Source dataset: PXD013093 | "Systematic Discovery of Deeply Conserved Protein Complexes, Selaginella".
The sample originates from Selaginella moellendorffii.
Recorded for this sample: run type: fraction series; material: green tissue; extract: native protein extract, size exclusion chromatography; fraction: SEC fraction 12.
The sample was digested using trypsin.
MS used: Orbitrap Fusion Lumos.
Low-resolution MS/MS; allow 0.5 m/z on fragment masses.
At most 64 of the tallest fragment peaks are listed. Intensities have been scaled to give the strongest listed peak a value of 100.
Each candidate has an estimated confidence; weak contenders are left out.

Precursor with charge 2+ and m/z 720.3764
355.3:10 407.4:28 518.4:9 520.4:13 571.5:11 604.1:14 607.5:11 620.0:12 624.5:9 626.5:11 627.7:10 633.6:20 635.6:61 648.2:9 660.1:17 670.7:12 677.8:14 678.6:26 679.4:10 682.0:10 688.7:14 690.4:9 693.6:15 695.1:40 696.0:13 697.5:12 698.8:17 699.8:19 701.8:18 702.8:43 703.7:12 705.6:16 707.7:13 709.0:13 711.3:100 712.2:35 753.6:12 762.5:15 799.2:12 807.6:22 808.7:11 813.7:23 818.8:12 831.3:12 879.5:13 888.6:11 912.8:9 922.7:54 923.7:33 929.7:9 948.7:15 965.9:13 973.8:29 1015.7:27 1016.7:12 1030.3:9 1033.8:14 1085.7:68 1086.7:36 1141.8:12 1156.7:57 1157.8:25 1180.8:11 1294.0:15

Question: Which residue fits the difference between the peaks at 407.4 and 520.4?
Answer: The interval measures 113.0 and matches leucine or isoleucine (L/I), residue mass 113.1.

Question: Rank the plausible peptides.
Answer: VAIAYDEGTIM(+15.99)IK
P(correct): 0.99

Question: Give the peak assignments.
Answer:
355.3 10 b4
407.4 28 y3
518.4 9 b5
520.4 13 y4
571.5 11 unassigned
604.1 14 unassigned
607.5 11 unassigned
620.0 12 unassigned
624.5 9 unassigned
626.5 11 unassigned
627.7 10 unassigned
633.6 20 b6
635.6 61 y11(2+)
648.2 9 unassigned
660.1 17 unassigned
670.7 12 unassigned
677.8 14 unassigned
678.6 26 y6
679.4 10 y6+i
682.0 10 unassigned
688.7 14 unassigned
690.4 9 unassigned
693.6 15 unassigned
695.1 40 unassigned
696.0 13 unassigned
697.5 12 unassigned
698.8 17 unassigned
699.8 19 unassigned
701.8 18 unassigned
702.8 43 unassigned
703.7 12 unassigned
705.6 16 unassigned
707.7 13 unassigned
709.0 13 unassigned
711.3 100 precursor-H2O(2+)
712.2 35 unassigned
753.6 12 unassigned
762.5 15 b7
799.2 12 unassigned
807.6 22 y7
808.7 11 y7+i
813.7 23 unassigned
818.8 12 unassigned
831.3 12 unassigned
879.5 13 unassigned
888.6 11 unassigned
912.8 9 unassigned
922.7 54 y8
923.7 33 y8+i
929.7 9 unassigned
948.7 15 unassigned
965.9 13 unassigned
973.8 29 unassigned
1015.7 27 b10-H2O
1016.7 12 b10-H2O+i
1030.3 9 unassigned
1033.8 14 b10
1085.7 68 y9
1086.7 36 y9+i
1141.8 12 unassigned
1156.7 57 y10
1157.8 25 y10+i
1180.8 11 b11
1294.0 15 unassigned

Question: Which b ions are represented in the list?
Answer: b4, b5, b6, b7, b10 and b11.

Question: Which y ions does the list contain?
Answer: y3, y4, y6, y7, y8, y9, y10 and y11.